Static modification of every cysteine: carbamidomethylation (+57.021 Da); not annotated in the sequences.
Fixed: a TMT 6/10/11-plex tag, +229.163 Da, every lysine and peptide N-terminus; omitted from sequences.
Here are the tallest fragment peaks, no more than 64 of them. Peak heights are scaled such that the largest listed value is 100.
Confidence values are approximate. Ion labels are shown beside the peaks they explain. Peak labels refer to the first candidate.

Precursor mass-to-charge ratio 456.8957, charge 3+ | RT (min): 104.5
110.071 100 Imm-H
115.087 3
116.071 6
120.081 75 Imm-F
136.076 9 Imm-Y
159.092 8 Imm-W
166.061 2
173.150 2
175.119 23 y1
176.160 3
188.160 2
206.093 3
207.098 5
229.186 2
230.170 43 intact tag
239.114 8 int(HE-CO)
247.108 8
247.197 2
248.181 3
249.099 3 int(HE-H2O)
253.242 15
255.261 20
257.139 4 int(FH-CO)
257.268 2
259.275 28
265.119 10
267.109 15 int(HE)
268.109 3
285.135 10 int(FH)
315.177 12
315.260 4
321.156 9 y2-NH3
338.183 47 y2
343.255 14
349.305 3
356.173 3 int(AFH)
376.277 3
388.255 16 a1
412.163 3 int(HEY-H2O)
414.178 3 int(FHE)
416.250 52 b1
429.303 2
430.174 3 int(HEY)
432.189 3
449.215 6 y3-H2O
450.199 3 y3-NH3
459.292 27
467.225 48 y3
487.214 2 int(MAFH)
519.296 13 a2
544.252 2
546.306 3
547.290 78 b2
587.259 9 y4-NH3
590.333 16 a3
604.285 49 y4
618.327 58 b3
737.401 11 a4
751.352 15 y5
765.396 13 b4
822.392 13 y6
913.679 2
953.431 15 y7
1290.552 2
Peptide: WMAFHEYR - firm
PTMs: only the fixed ones
Elemental formula: C62[13C]4H90N15[15N]O14S
Explained intensity: 80%
Bond coverage: 7 of 7
Protein match: Uncharacterized protein (MGAL_10B034925, A0A8B6FB62)
Taxon: Mytilus galloprovincialis
Observed mass: 1367.665 Da

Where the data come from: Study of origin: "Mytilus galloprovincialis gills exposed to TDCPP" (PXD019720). Derived from Mytilus galloprovincialis. Conditions of this sample: run type: fraction series; material: gills; mixed conditions: control, solvent control (acetone) and TDCPP 10 µg/L at 7 and 28 days; extract: high pH reversed-phase peptide fraction; fraction: fraction 7. Protein digestion was performed with trypsin. The experiment used LTQ Orbitrap Elite as its mass spectrometer.